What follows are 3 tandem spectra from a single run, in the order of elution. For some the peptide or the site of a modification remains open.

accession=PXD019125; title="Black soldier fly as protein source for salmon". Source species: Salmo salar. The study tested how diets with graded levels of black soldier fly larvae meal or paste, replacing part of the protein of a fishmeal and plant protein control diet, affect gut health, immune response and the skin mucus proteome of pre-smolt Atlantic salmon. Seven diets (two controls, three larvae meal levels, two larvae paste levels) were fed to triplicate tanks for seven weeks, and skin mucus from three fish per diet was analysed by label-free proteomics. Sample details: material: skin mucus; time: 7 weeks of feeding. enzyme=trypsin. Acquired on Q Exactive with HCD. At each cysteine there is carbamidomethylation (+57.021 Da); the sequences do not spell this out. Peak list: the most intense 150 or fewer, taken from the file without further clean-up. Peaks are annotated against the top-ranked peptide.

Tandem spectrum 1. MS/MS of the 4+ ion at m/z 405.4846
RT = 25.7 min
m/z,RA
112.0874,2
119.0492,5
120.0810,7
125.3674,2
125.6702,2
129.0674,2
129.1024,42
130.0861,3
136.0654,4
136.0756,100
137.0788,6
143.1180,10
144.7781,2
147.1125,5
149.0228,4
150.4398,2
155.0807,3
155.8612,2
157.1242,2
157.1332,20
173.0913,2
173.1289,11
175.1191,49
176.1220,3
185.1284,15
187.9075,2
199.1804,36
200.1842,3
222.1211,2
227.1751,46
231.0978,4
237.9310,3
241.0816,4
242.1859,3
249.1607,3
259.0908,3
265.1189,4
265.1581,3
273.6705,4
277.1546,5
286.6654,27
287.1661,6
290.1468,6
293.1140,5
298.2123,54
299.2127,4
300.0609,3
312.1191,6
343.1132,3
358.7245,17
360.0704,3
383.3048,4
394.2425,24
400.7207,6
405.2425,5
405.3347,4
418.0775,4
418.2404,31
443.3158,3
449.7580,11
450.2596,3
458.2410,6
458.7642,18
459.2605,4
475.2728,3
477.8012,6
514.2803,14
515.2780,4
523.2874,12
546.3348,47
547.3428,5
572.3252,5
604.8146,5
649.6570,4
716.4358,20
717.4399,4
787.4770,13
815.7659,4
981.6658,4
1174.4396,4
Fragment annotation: y1 +R (175.12) | y2 +D (290.15) | y3 +K (418.24) | y4 +K (546.33) | y4++ (273.67) | y6 +GI (716.44) | y6++ (358.72) | y7 +A (787.48) | y7++ (394.24) | y8++ +E (458.76) | y9++ +E (523.29) | y10++ +Y (604.81) | b2 +II (227.18) | b3 +A (298.21) | y4-NH3++ (265.16) | y8-H2O++ (449.76) | y9-H2O++ (514.28) | a2 (199.18) | int. AG (129.07) | int. IA-CO (157.13) | int. IA (185.13) | int. EE-CO (231.10) | int. EE-H2O (241.08) | int. IK (242.19) | int. LY-CO (249.16) | int. EE (259.09) | int. YE-CO (265.12) | int. LY (277.15) | int. YE (293.11) | immonium R-NH3 (112.09) | immonium Y (136.08) | immonium Y 13C (137.08) | y1 13C (176.12) | a2 13C (200.18) | b3 13C (299.21) | y8-H2O++ 13C (450.26) | y4 13C (547.34) | y6 13C (717.44)
Suggested sequence: IIALYEEAGIKKDR
Assignment confidence: 0.99

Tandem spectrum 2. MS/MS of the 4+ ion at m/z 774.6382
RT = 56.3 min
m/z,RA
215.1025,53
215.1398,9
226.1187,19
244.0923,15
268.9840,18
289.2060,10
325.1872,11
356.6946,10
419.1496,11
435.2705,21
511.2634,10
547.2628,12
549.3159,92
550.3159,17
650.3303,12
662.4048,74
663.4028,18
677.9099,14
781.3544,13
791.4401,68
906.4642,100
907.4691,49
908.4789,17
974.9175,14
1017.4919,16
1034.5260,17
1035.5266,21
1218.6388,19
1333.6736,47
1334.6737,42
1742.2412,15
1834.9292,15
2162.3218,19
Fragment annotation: y3 +FLR (435.27) | y4 +N (549.32) | y5 +I (662.40) | y6 +E (791.44) | y7 +D (906.46) | y8 +Q (1034.53) | y10 +AL (1218.64) | y11 +D (1333.67) | b2 +DV (215.10) | y8-NH3 (1017.49) | int. QD (244.09) | y4 13C (550.32) | y5 13C (663.40) | y7 13C (907.47) | y7 13C2 (908.48) | y8 13C (1035.53) | y11 13C (1334.67)
Suggested sequence: DVDGAYMNKVELEAKVDALQDEINFLR
Assignment confidence: 0.90

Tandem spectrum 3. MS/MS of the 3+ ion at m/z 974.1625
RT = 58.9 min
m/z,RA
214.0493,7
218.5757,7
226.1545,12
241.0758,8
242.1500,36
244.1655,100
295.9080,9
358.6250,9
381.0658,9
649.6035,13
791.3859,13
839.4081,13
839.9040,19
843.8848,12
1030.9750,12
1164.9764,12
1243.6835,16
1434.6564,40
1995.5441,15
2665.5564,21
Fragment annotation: y2 +PK (244.17) | y14++ (839.41) | b3 +GIA (242.15) | b12 (1243.68) | y2-H2O (226.15) | y14++ 13C (839.90)
Suggested sequence: GIAITTIKQGMEPPTFTGWFQAWDPK
Assignment confidence: 0.60